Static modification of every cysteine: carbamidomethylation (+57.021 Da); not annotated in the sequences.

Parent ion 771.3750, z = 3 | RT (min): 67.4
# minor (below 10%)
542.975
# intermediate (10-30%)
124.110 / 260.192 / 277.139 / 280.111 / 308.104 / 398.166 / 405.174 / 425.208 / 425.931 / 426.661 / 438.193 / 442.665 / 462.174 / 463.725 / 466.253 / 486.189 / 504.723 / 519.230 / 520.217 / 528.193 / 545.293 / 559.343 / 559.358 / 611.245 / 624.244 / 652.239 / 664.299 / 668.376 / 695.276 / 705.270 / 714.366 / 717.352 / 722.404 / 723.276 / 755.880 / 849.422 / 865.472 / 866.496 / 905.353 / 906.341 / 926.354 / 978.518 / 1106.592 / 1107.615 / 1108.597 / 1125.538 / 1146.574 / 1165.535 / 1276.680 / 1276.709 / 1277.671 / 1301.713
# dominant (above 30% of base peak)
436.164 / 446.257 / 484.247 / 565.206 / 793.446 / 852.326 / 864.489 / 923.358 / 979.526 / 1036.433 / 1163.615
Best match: CFQESAEAILGQNAAYLGELK
How sure: 0.99
Modified residues: only the fixed ones | Intensity explained: 64% | Bond coverage: 17 of 20 | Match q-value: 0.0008 | Protein: Replication protein A 70 kDa DNA-binding subunit (RPA1, P27694) | Protein's organism: Homo sapiens | Observed mass: 2311.103 Da | Order not fixed by the main ion series: C1-F2, G18-E19, L20-K21
Assigned peaks:
mz,ion
260.192,y2
446.257,y4
559.343,y5
722.404,y6
793.446,y7
864.489,y8
978.518,y9
1106.592,y10
1163.615,y11
1276.680,y12
308.104,b2
436.164,b3
565.206,b4
652.239,b5
723.276,b6
852.326,b7
923.358,b8
1036.433,b9
545.293,y10-NH3^2+
1146.574,y11-NH3
865.472,y17-H2O^2+
705.270,b6-H2O
905.353,b8-H2O
906.341,b8-NH3
280.111,a2
624.244,a5
695.276,a6
405.174,int FQE
979.526,y9 iso1

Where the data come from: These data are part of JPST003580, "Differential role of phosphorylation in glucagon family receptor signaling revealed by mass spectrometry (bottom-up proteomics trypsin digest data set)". The sample is from Homo sapiens. Experimental condition: strain: FreeStyle 293-F; material: cells; treatment: biotinylated GCGR agonist; dose: 1 µM; time: 10 min. enzyme=trypsin.